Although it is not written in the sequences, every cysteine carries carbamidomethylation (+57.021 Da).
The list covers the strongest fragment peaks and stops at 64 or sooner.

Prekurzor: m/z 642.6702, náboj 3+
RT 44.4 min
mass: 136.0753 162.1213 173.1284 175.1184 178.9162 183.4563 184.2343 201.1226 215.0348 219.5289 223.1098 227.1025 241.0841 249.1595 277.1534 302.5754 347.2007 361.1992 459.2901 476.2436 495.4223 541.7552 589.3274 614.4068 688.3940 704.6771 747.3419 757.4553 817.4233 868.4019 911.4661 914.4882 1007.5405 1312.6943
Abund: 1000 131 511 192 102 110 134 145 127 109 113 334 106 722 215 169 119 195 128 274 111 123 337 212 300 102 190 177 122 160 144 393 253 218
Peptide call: YIAEHPTVTPEVLETAR
Match probability: 0.99
Not ruled out: n/a
PTMs: none
Elemental formula: C86H136N22O28
Monoisotopic mass: 1924.9894 Da
Cleavages seen: 8 of 16
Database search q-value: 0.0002
From protein: cysteine--tRNA ligase (ASPBRDRAFT_114710, A0A1L9UZW4)
Taxon: Aspergillus brasiliensis
Stretches of unproven order: Y1-I2, A3-H5, P6-T9, P10-E11, T15-A16
Assignments:
175.1184: y1
347.2007: y3
476.2436: y4
589.3274: y5
688.3940: y6
914.4882: y8
1312.6943: y12
277.1534: b2
249.1595: a2
173.1284: TV-CO internal
201.1226: TV internal
227.1025: PE internal
136.0753: imm Y

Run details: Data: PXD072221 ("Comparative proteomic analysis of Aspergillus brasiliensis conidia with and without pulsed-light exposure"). The specimen is from Aspergillus brasiliensis CBS 101740. Proteins briefly migrated in SDS-PAGE, excised as a single band, cysteines alkylated, trypsin digested; label-free LC-MS/MS on a Q Exactive HF. Recorded for this sample: strain: CBS 101740; material: conidia; treatment: untreated control; dose: 0 J/cm2. Digestion of the proteins employed trypsin. The instrument was Q Exactive HF.